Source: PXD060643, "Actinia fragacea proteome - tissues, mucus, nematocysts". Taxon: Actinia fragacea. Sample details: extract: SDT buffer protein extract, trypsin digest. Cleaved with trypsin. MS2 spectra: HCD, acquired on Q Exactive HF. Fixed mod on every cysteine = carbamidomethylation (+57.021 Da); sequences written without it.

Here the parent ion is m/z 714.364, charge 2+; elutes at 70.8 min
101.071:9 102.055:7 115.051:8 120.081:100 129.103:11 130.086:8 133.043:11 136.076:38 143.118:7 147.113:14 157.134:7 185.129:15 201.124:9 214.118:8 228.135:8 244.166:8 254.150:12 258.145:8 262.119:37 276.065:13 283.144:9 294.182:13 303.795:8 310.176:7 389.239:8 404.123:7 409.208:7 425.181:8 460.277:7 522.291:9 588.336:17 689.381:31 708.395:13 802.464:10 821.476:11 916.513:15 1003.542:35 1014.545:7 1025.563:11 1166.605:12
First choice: [+43.0058]-AFYSNLTGAALEK [80%]
Measured neutral mass: 1426.713 Da
Explained peaks:
102.06: E immonium
115.05: b1
120.08: F immonium
129.10: y1-18
130.09: y1-17
136.08: Y immonium
147.11: y1
157.13: internal AL-28
185.13: internal AL
228.14: internal NL
258.15: y2-18
262.12: b2
389.24: y3
425.18: b3
460.28: y4
588.34: y6
689.38: y7
802.46: y8
916.51: y9
1003.54: y10
1166.61: y11